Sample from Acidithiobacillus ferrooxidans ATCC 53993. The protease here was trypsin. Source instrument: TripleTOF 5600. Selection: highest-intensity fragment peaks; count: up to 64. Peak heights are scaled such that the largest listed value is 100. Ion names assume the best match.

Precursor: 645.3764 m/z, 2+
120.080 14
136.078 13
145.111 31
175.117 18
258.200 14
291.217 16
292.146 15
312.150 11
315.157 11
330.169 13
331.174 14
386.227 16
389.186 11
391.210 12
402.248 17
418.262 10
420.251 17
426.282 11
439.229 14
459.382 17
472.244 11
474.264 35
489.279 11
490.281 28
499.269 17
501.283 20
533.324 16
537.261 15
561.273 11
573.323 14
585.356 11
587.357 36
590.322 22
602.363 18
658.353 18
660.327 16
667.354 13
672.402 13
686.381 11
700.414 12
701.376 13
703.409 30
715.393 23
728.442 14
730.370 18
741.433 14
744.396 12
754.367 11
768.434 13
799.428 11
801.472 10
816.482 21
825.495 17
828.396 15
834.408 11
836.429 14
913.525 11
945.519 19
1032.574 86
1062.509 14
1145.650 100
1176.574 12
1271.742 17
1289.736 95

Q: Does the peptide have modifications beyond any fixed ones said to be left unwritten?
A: Yes, specifically an iTRAQ 4-plex tag on the N-terminus.

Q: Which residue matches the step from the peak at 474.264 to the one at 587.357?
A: The interval measures 113.093 and matches leucine or isoleucine (L/I), residue mass 113.084.

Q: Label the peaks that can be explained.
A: 175.12 [y1] | 489.28 [y4] | 590.32 [y5] | 703.41 [y6] | 816.48 [y7] | 945.52 [y8] | 1032.57 [y9] | 474.26 [b3] | 587.36 [b4] | 801.47 [b6] | 472.24 [y4-NH3] | 686.38 [y6-NH3] | 1289.74 [p]

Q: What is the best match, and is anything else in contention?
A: (+144.10)-LSELLTQVSR, secure

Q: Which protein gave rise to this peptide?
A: Uncharacterized protein (DN052_15095, A0A2W1KBE9), residues 65 to 74.